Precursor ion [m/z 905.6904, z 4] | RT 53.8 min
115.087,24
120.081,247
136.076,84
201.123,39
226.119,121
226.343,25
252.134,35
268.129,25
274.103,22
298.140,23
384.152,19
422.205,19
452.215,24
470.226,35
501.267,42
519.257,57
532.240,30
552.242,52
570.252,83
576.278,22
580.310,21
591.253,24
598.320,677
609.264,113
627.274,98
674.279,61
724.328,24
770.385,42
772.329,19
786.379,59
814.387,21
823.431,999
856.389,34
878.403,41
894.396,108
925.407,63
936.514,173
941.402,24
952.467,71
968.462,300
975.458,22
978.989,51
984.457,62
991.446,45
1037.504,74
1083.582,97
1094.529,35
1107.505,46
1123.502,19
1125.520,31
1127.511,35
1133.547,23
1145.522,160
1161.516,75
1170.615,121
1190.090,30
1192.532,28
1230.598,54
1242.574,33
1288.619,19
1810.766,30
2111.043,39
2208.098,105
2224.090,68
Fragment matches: 501.267 is y4, 598.320 is y5, 823.431 is y7, 936.514 is y8, 1083.582 is y9, 1170.615 is y10, 978.989 is y18++, 2111.043 is y20, 2208.098 is y21, 274.103 is b3, 570.252 is b7, 627.274 is b8, 724.328 is b9, 894.396 is b11, 991.446 is b12, 1145.522 is b14, 1242.574 is b15, 580.310 is y5-H2O, 384.152 is b5-H2O, 552.242 is b7-H2O, 609.264 is b8-H2O, 1127.511 is b14-H2O, 201.123 is int. LS, 226.119 is int. PQ, 252.134 is int. GPP, 268.129 is int. GPP[+15.9949], 422.205 is int. P[+15.9949]GPPG, 452.215 is int. PPQE, 519.257 is int. PP[+15.9949]GPPG, 120.081 is F immonium, 136.076 is Y immonium
Interpretation: TGDAGPAGPP[+15.9949]GPPGPP[+15.9949]GPPGPPSGGYDLSFLPQPPQEK
Chance of being right: 15%
Not ruled out: TGDAGPAGPPGPP[+15.9949]GPP[+15.9949]GPPGPPSGGYDLSFLPQPPQEK 10%; TGDAGPAGPP[+15.9949]GPPGPPGPP[+15.9949]GPPSGGYDLSFLPQPPQEK 5%
Localization is not certain.
Neutral mass: 3618.732 Da

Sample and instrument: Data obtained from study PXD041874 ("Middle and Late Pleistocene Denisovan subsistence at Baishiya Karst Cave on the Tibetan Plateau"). Experimental condition: material: bone; setting: modern reference specimen. Proteolysis was carried out with trypsin. MS instrument: Orbitrap Exploris 480.